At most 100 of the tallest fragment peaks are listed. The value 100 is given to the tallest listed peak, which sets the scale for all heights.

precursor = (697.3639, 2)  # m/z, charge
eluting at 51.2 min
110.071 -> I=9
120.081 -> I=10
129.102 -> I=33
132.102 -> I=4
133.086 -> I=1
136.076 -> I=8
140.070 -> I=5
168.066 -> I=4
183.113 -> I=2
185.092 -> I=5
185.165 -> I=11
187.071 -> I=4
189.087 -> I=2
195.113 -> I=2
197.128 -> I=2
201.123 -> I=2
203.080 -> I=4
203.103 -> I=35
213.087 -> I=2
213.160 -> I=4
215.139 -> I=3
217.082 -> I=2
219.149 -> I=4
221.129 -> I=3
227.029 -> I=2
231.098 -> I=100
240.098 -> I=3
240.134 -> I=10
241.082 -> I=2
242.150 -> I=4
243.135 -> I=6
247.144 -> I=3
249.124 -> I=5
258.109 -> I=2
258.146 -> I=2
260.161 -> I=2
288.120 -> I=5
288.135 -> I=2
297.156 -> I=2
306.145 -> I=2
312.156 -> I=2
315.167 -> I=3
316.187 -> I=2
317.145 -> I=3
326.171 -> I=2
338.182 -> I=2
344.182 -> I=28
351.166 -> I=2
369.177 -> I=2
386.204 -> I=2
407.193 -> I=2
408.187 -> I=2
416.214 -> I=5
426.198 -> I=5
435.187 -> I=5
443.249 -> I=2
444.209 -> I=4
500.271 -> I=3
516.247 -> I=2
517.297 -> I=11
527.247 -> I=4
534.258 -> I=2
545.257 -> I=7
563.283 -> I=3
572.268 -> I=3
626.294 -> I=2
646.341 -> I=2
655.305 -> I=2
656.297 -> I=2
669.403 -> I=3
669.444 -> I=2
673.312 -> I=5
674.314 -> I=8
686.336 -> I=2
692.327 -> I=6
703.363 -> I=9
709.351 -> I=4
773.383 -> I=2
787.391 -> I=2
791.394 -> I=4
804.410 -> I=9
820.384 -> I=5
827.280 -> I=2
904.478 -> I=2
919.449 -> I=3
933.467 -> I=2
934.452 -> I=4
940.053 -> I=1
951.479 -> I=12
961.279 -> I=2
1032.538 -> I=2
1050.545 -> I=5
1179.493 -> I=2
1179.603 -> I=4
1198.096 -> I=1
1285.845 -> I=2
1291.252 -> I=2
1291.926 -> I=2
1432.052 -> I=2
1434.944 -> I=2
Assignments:
132.102 → y1 +L
260.161 → y2 +Q
517.297 → y4 +KE
646.341 → y5 +E
703.363 → y6 +G
804.410 → y7 +T
951.479 → y8 +F
1050.545 → y9 +V
231.098 → b2 +TE
344.182 → b3 +I
443.249 → b4 +V
242.150 → y2-18
243.135 → y2-17
500.271 → y4-17
686.336 → y6-17
933.467 → y8-18
934.452 → y8-17
1032.538 → y9-18
213.087 → b2-18
326.171 → b3-18
203.103 → a2
316.187 → a3
185.165 → int. IV-28
187.071 → int. GE
213.160 → int. IV
219.149 → int. VF-28
221.129 → int. FT-28
240.098 → int. EQ-18
240.134 → int. EK-18
247.144 → int. VF
249.124 → int. FT
258.109 → int. EQ
258.146 → int. EK
288.120 → int. TGE
288.135 → int. FTG-18
297.156 → int. GEK-18
306.145 → int. FTG
315.167 → int. GEK
386.204 → int. KEQ
416.214 → int. TGEK
435.187 → int. FTGE
444.209 → int. GEKE
120.081 → immonium F
What it could be: {"TEIVFTGEKEQL": "99%"}
PTMs: none; Chemical formula: C62H100N14O22; Mass error: -0.3 ppm; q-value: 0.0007; Source protein: Vigilin (HDLBP, Q00341); Taxon: Homo sapiens; Neutral mass: 1392.713 Da

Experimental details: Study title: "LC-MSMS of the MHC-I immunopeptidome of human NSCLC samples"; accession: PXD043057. The specimen is from Homo sapiens. Sample details: material: lung tumor tissue; clinical group: non-small cell lung carcinoma; extract: MHC class I immunoprecipitation (W6/32), eluted peptides. Digestion enzyme: none used. Data were collected on orbitrap.